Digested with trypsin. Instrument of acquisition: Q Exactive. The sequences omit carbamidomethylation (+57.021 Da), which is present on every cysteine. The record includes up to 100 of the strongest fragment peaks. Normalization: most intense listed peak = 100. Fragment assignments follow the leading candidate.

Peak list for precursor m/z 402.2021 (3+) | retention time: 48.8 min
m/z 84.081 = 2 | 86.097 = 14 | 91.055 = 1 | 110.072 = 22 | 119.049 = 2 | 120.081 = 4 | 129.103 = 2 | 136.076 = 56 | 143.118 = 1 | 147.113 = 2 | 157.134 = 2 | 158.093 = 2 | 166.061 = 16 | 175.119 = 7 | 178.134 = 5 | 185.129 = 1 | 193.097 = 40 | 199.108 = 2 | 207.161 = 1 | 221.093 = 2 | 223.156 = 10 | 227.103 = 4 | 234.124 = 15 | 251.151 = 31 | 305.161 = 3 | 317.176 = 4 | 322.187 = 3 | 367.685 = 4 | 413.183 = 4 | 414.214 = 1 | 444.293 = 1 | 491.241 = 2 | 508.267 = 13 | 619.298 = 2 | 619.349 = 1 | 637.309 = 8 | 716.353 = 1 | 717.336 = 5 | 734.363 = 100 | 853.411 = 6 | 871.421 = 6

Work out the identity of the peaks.
m/z 86.10: L/I immonium
m/z 110.07: H immonium
m/z 120.08: F immonium
m/z 136.08: Y immonium
m/z 158.09: y1-17
m/z 175.12: y1
m/z 193.10: a2
m/z 199.11: internal PE-28
m/z 221.09: b2
m/z 223.16: internal LH-28
m/z 227.10: internal PE
m/z 251.15: internal LH
m/z 305.16: y2-17
m/z 322.19: y2
m/z 367.69: y5^2
m/z 413.18: internal PEW
m/z 414.21: internal YLH
m/z 491.24: y3-17
m/z 508.27: y3
m/z 619.30: y4-18
m/z 637.31: y4
m/z 716.35: y5-18
m/z 717.34: y5-17
m/z 734.36: y5
m/z 853.41: y6-18
m/z 871.42: y6

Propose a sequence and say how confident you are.
GYLHPEWFR
Estimated probability: 99%

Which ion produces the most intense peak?
Peak at m/z 734.363, assigned y5: the last 5 residues (PEWFR), charge 1+.

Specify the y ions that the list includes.
y1, y2, y3, y4, y5 and y6.

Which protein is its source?
Extracellular solute-binding protein (TPHV1_110086, A0A0B7GV58, Treponema phagedenis), residues 267 to 275; number of other genes with the same peptide: 1.